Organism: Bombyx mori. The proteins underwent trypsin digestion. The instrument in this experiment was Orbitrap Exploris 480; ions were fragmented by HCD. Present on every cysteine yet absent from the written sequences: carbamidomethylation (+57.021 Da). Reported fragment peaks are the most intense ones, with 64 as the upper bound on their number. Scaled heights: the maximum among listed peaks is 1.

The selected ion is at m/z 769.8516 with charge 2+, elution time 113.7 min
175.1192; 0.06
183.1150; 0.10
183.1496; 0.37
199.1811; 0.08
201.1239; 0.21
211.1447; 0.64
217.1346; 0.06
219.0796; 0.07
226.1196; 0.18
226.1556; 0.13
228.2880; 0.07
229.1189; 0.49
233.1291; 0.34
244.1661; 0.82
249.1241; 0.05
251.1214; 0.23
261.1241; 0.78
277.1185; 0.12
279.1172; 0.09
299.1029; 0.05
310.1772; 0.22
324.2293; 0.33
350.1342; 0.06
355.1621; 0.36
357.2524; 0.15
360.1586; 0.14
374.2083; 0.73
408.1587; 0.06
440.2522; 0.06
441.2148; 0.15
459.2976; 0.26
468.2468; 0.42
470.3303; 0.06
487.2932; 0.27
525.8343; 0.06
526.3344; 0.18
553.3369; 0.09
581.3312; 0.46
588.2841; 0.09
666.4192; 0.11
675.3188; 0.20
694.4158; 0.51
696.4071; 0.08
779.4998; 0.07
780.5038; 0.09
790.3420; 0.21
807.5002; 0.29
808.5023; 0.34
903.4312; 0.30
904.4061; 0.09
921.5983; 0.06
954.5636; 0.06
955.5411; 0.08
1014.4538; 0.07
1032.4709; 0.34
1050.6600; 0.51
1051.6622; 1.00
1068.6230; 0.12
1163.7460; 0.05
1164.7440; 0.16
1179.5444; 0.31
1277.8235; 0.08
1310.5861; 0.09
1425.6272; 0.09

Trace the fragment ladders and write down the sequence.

Precursor (2+) at m/z 769.8516: neutral mass 1537.689 Da.

y series read C-terminus first; origin at water plus a proton (19.018):
y2 310.1772: +291.1594 = possibly K + Y (order not shown)
y3 441.2148: +131.0376 = M
y4 588.2841: +147.0693 = F
y5 675.3188: +87.0347 = S
y6 790.3420: +115.0232 = D
y7 903.4312: +113.0892 = L/I
y8 1032.4709: +129.0397 = E
y9 1179.5444: +147.0735 = F
y10 1310.5861: +131.0417 = M
y11 1425.6272: +115.0411 = D
MH+ - last y ion: 113.07 = L/I

b series, reading in from the N-terminus, initial value a proton (1.007):
b2 229.1189: +228.1116 = possibly D + L/I, or E + V, or M + P (order not shown)
b3 360.1586: +131.0397 = M

That gives LDMFELDSFM[291.1594]; these steps do not settle the rest. L is written for L/I.

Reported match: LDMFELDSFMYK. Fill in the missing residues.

YK weighs 291.158, for the gap of 291.1594.
The peptide's calculated mass is 1537.683 Da.

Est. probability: 99%
Identified fragments: 201.1239 = a2, 229.1189 = b2, 310.1772 = y2, 350.1342 = int. DSF, 360.1586 = b3, 408.1587 = int. MFE, 441.2148 = y3, 588.2841 = y4, 675.3188 = y5, 790.3420 = y6, 903.4312 = y7, 1014.4538 = y8-H2O, 1032.4709 = y8, 1179.5444 = y9, 1310.5861 = y10, 1425.6272 = y11
Another precursor seems to contribute: YPIIPQEILILPK, charge 2, m/z 768.98; its peaks: 244.1661 = y2, 261.1241 = b2, 357.2524 = y3, 374.2083 = b3, 487.2932 = b4, 1050.6600 = y9, 1163.7460 = y10